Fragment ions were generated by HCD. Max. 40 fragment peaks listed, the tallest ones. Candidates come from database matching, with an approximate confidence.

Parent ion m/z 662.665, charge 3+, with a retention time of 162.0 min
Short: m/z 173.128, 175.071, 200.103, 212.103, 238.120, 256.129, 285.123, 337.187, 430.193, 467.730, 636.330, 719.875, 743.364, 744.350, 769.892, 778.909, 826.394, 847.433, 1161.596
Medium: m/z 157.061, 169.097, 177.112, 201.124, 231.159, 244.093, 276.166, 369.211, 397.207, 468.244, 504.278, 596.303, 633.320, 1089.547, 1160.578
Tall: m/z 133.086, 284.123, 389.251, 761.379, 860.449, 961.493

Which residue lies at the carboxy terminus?
T (threonine).

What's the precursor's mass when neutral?
1984.973 Da, the result of (m/z minus 1.00728) times 3.

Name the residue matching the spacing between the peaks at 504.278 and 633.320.
Delta = 129.042; match: glutamate (E) (residue mass 129.043).

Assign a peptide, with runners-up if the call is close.
SSSPAPADIAQTVQEDLRT
Estimated confidence: 99%
Alternative assignments: none close

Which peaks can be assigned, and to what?
276.17 [y2]; 389.25 [y3]; 504.28 [y4]; 633.32 [y5]; 761.38 [y6]; 860.45 [y7]; 961.49 [y8]; 1089.55 [y9]; 1160.58 [y10]; 175.07 [b2]; 430.19 [b5]; 826.39 [b9]; 743.36 [y6-H2O]; 744.35 [y6-NH3]; 769.89 [y14-H2O^2+]; 157.06 [b2-H2O]; 244.09 [b3-H2O]; 169.10 [int(PA)]; 173.13 [int(TV-CO)]; 200.10 [int(AQ)]; 201.12 [int(TV)]; 238.12 [int(SPA-H2O)]; 256.13 [int(SPA)]; 284.12 [int(PAD)]; 337.19 [int(PAPA)]; 397.21 [int(PADI)]; 468.24 [int(PADIA)]; 596.30 [int(PADIAQ)]

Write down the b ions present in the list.
b2, b5 and b9.

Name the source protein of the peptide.
Ras GTPase-activating protein-binding protein 1 (G3BP1, Q13283), residues 230 to 248.